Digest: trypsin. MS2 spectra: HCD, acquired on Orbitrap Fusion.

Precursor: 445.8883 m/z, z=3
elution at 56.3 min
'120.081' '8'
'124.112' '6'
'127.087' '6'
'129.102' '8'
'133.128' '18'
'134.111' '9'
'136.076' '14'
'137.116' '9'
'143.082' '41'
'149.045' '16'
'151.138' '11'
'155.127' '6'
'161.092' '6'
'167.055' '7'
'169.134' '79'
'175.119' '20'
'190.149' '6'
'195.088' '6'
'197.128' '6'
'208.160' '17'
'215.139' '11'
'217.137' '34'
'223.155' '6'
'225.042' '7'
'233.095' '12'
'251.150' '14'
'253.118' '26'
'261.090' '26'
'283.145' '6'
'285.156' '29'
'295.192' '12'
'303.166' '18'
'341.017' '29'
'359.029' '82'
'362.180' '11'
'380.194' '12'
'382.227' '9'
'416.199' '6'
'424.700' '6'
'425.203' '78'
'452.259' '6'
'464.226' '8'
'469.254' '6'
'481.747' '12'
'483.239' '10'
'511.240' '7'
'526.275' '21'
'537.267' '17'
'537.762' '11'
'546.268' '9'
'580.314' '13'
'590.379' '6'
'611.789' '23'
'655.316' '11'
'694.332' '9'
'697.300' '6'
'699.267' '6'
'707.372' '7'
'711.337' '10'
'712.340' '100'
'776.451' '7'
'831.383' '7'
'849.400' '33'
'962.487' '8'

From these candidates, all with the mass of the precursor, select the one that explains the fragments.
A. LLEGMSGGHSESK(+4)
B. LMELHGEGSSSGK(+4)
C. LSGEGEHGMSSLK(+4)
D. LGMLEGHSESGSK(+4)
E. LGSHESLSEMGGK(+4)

Option B. b and y ions that find a matching peak: 2 for A, 14 for B, 2 for C, 4 for D and 3 for E.

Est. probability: 0.99
Peak labels: 133.13 = y1-18, 134.11 = y1-17, 151.14 = y1, 190.15 = y2-18, 195.09 = int(HG), 208.16 = y2, 217.14 = a2, 223.16 = int(LH-28), 233.10 = int(ME-28), 251.15 = int(LH), 261.09 = int(ME), 295.19 = y3, 362.18 = int(ELH-18), 380.19 = int(ELH), 382.23 = y4, 416.20 = y9-18^2, 425.20 = y9^2, 469.25 = y5, 481.75 = y10^2, 526.28 = y6, 537.27 = y11-18^2, 537.76 = y11-17^2, 546.27 = y11^2, 611.79 = y12^2, 655.32 = y7, 694.33 = y8-18, 712.34 = y8, 831.38 = y9-18, 849.40 = y9, 962.49 = y10